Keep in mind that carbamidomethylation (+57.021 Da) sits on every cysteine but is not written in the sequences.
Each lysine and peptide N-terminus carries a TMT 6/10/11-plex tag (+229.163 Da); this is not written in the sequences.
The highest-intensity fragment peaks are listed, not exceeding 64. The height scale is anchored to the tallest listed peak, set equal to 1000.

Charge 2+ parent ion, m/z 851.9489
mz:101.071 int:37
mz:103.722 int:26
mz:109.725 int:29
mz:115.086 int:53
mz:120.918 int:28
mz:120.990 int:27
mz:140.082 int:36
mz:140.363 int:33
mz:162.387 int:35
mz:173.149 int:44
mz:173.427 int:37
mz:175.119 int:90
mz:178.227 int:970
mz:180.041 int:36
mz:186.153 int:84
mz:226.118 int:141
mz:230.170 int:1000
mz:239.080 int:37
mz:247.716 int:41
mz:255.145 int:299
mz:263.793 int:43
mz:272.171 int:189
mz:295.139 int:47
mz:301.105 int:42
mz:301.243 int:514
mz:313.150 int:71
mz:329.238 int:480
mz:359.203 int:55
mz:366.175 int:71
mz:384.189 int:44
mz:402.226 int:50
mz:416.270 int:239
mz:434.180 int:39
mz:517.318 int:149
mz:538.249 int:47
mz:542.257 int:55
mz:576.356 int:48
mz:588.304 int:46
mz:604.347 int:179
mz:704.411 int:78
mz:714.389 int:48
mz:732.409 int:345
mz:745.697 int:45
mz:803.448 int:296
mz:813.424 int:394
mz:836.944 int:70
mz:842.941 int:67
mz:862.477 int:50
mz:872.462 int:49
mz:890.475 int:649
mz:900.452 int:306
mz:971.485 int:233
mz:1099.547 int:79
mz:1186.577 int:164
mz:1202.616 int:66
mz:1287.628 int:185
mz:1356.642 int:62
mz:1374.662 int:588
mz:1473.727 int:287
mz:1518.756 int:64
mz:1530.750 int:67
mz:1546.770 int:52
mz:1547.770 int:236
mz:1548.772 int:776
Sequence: VSTSQASPQSAASPR
Conf.: almost certain
PTMs: only the fixed ones
Chemical formula: C67[13C]4H120N21[15N]O26
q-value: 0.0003
Source protein: RB1-inducible coiled-coil protein 1 (Rb1cc1, D3ZHK4)
Location: 640-654
Order not shown by the fragments: P8-Q9
Fragment matches:
175.119  y(1)
272.171  y(2)
359.203  y(3)
588.304  y(6)
813.424  y(8)
900.452  y(9)
971.485  y(10)
1099.547  y(11)
1186.577  y(12)
1287.628  y(13)
1374.662  y(14)
329.238  b(1)
416.270  b(2)
517.318  b(3)
604.347  b(4)
732.409  b(5)
803.448  b(6)
890.475  b(7)
1202.616  b(10)
255.145  y(2)-NH3
1356.642  y(14)-H2O
714.389  b(5)-H2O
872.462  b(7)-H2O
301.243  a(1)
576.356  a(4)
704.411  a(5)
862.477  a(7)
842.941  precursor-H2O++
226.118  int. PQ
295.139  int. SPQ-H2O
313.150  int. SPQ
384.189  int. QASP
542.257  int. PQSAAS
101.071  Imm-Q
230.170  cleaved tag

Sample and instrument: Sample organism: Rattus norvegicus. Protein digestion was performed with trypsin. MS2 spectra: HCD, acquired on Q Exactive.